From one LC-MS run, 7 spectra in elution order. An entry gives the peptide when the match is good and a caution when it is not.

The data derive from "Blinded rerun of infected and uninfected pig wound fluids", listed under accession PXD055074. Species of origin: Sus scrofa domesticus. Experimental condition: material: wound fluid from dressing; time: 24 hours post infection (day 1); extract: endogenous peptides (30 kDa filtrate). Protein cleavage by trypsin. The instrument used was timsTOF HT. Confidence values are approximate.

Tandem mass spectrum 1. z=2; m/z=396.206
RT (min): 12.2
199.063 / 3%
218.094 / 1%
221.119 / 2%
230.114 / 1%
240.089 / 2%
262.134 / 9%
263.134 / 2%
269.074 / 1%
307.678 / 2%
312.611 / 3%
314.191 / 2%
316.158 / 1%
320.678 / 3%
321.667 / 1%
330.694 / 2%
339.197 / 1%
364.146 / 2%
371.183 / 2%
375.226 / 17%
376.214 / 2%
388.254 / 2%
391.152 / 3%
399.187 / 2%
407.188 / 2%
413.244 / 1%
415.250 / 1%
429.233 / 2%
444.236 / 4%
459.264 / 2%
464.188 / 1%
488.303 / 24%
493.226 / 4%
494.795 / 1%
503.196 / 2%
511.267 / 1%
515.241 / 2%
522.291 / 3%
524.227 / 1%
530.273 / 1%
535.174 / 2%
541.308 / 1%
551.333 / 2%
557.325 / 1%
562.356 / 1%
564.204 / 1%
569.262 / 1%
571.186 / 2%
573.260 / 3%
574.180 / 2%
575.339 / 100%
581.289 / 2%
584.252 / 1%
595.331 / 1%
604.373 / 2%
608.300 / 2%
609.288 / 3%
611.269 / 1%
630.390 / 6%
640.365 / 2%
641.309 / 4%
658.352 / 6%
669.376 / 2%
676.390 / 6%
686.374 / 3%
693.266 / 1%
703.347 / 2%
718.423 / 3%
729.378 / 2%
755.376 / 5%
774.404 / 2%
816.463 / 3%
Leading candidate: DTSLLDK [98%]
Chemical formula: C33H58N8O14
Explained intensity: 52%
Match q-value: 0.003
Measured neutral mass: 790.397 Da
Explained peaks:
375.226	y3
488.303	y4
575.339	y5
676.390	y6
530.273	b5
557.325	y5-18
399.187	b4-18
429.233	internal SLLD

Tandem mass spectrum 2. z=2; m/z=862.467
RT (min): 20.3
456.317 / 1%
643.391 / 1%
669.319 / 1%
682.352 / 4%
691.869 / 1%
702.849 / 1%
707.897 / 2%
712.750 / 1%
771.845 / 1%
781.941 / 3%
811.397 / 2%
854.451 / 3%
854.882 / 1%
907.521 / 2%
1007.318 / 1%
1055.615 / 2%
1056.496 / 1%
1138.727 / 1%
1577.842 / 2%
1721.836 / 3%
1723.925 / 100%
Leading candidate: YFEKTQEQLTPLVK [60%]
Measured neutral mass: 1722.919 Da
Explained peaks:
456.317	y4
1055.615	y9
669.319	b5
1577.842	b13
1723.925	prec

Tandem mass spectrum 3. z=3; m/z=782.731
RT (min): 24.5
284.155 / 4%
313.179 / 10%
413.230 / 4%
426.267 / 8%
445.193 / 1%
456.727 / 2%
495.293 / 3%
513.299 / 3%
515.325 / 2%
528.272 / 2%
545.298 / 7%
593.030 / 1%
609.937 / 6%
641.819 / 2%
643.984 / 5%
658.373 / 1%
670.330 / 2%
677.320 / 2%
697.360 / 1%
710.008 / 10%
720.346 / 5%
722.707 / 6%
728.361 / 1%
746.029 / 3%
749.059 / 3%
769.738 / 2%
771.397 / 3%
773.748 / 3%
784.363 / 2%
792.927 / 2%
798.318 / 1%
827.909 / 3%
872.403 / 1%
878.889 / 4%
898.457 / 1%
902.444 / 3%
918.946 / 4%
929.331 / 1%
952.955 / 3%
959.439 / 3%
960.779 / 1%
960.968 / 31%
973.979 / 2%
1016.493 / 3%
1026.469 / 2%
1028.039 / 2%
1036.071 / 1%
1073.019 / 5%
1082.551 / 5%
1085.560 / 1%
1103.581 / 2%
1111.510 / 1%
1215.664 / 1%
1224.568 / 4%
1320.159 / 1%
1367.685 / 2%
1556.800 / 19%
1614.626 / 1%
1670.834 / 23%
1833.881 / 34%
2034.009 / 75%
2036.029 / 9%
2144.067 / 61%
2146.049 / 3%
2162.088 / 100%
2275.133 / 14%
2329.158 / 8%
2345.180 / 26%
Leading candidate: AIQISYNPEDLSKPDRIQSAT [90%]
Chemical formula: C101H164N28O36
Explained intensity: 68%
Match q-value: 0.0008
Measured neutral mass: 2345.171 Da
Explained peaks:
1215.664	y11
1670.834	y15
1833.881	y16
960.968	y17(2+)
2034.009	y18
2162.088	y19
2275.133	y20
426.267	b4
513.299	b5
1016.493	b9
1556.800	b14
1085.560	y10-17
2144.067	y19-18
1073.019	y19-17(2+)
495.293	b5-18
827.909	b15-17(2+)
445.193	internal EDLS
697.360	internal PDRIQS

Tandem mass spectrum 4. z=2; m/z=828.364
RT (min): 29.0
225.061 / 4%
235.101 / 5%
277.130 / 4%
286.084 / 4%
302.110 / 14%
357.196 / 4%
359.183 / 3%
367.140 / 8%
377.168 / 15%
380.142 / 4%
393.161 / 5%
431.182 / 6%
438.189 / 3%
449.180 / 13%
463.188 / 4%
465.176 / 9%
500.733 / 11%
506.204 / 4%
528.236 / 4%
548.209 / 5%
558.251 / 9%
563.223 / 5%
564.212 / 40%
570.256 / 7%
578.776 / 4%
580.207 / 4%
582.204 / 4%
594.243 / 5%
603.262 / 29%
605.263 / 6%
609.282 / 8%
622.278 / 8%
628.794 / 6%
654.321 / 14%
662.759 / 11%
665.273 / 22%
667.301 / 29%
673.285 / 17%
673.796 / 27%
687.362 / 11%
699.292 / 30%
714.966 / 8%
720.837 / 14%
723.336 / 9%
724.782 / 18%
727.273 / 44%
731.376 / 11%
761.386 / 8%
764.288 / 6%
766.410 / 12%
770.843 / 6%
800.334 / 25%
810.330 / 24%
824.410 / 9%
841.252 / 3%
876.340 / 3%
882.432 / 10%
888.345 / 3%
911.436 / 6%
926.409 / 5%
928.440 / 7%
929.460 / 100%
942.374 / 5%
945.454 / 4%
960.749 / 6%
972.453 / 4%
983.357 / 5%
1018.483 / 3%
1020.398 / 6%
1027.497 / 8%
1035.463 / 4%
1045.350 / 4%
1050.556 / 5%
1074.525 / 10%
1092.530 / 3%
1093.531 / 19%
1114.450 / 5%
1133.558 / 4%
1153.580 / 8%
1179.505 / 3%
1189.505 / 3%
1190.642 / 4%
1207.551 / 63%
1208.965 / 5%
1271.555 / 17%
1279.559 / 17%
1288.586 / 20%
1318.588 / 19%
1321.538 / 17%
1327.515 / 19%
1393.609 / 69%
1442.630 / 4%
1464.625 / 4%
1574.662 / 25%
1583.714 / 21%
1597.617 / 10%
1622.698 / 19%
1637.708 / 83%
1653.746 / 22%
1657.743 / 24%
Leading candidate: DFWDYTPKPEPSSS [98%]
Chemical formula: C76H102N16O26
Explained intensity: 33%
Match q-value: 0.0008
Source protein: Apolipoprotein C-III (APOC3, P27917)
Species: Sus scrofa
Measured neutral mass: 1654.713 Da
Explained peaks:
377.168	y4
506.204	y5
603.262	y6
929.460	y9
1092.530	y10
1207.551	y11
1393.609	y12
770.843	y13(2+)
449.180	b3
564.212	b4
727.273	b5
1279.559	b10
911.436	y9-18
1074.525	y10-18
1035.463	b8-18
723.336	b12-18(2+)
465.176	internal WDY

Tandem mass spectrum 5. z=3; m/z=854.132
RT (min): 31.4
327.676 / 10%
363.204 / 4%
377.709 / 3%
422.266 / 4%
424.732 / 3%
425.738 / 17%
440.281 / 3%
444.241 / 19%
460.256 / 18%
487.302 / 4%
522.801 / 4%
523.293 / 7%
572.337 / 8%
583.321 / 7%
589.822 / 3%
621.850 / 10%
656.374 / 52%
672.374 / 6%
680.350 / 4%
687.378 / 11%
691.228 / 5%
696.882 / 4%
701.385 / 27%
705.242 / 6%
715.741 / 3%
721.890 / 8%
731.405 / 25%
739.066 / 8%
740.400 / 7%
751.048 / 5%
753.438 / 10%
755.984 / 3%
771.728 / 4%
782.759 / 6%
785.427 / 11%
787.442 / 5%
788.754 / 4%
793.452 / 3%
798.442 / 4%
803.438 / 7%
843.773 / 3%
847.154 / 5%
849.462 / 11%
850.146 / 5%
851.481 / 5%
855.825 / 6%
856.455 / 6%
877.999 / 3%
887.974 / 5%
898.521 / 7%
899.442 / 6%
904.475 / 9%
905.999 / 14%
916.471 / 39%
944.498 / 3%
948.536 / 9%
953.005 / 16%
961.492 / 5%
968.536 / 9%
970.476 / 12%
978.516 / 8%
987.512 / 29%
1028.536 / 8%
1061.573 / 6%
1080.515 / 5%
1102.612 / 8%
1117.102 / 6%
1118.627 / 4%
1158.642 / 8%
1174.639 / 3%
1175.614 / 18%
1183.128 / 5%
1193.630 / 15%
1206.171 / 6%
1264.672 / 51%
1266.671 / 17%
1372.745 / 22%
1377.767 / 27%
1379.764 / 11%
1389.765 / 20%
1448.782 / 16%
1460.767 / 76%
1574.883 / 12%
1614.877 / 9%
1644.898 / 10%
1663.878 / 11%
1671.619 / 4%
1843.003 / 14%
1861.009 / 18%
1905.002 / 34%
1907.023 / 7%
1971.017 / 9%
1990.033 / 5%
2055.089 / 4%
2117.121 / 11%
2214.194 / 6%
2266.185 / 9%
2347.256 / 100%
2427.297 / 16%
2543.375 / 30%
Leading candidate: PVPPPPAPPPPPTFALANTEKPTLN [90%]
Chemical formula: C121H186N28O33
Explained intensity: 46%
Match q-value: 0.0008
Measured neutral mass: 2559.374 Da
Explained peaks:
444.241	y4
572.337	y5
701.385	y6
916.471	y8
987.512	y9
904.475	y17(2+)
1905.002	y18
953.005	y18(2+)
788.754	y23(3+)
656.374	b7
753.438	b8
1389.765	b14
1460.767	b15
1644.898	b17
2117.121	b21
2214.194	b22
899.442	y8-17
970.476	y9-17
944.498	y18-17(2+)
2055.089	y20-18
1028.536	y20-17(2+)
2347.256	y23-17
1843.003	b19-17
1971.017	b20-18
1206.171	b24-17(2+)
363.204	internal PPPA
460.256	internal PPPPA

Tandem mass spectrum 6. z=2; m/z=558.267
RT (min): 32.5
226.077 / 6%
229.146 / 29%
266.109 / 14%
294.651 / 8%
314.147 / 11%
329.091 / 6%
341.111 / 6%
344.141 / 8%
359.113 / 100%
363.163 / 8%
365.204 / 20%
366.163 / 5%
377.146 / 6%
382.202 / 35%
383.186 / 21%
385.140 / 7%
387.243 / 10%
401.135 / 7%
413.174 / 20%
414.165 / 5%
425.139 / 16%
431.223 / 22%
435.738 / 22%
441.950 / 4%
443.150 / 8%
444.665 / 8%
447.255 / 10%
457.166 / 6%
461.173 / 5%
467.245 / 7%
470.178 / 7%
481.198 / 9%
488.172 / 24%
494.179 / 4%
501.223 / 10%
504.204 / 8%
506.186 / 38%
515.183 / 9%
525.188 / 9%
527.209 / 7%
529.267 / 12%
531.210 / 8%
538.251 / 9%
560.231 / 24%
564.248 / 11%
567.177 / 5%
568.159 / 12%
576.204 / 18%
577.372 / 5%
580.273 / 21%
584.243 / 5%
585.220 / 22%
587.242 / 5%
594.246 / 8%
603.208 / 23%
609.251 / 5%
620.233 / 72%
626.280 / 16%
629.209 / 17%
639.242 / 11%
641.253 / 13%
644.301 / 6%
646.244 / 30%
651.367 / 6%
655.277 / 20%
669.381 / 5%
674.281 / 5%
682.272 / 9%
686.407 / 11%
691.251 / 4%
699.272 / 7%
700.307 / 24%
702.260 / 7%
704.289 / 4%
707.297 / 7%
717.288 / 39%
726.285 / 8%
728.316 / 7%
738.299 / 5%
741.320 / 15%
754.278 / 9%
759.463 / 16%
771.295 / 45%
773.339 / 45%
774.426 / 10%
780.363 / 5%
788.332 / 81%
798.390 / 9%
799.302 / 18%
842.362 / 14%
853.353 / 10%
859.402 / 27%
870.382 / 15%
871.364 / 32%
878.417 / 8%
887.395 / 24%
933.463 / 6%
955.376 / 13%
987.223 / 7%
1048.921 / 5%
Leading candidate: DQDFNPAVPL [95%]
Chemical formula: C50H74N12O17
Explained intensity: 33%
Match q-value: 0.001
Measured neutral mass: 1114.519 Da
Explained peaks:
359.113	b3
506.186	b4
620.233	b5
717.288	b6
788.332	b7
887.395	b8
341.111	b3-18
488.172	b4-18
603.208	b5-17
699.272	b6-18
771.295	b7-17
859.402	a8
377.146	internal DFN

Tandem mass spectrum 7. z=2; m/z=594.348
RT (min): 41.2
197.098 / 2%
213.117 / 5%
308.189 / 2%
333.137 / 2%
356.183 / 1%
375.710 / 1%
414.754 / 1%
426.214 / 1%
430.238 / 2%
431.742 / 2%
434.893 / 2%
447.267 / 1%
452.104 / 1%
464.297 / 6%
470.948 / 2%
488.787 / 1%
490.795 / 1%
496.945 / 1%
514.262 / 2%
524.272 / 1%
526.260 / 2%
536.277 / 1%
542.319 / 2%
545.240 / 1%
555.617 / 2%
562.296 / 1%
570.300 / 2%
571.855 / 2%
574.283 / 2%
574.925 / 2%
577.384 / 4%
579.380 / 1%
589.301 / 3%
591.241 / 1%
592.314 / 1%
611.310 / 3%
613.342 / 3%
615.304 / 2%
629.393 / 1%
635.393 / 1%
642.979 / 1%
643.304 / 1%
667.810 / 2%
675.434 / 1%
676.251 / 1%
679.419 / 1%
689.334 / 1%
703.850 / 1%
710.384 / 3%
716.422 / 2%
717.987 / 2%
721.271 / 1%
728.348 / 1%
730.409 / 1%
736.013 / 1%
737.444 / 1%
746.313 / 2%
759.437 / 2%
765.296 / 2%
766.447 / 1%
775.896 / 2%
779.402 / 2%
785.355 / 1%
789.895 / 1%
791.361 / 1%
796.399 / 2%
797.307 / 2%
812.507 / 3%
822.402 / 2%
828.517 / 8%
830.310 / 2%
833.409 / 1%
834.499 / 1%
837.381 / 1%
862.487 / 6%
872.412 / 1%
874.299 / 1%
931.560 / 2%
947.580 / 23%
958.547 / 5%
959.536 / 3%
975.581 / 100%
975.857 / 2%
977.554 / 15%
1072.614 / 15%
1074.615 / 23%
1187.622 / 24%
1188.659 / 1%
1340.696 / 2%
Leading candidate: LPPRIPPGFPP [99%]
Chemical formula: C59H90N14O12
Explained intensity: 57%
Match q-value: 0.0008
Measured neutral mass: 1186.681 Da
Explained peaks:
514.262	y5
611.310	y6
977.554	y9
1074.615	y10
464.297	b4
577.384	b5
828.517	b8
414.754	b8(2+)
975.581	b9
1072.614	b10
447.267	b4-17
958.547	b9-17
947.580	a9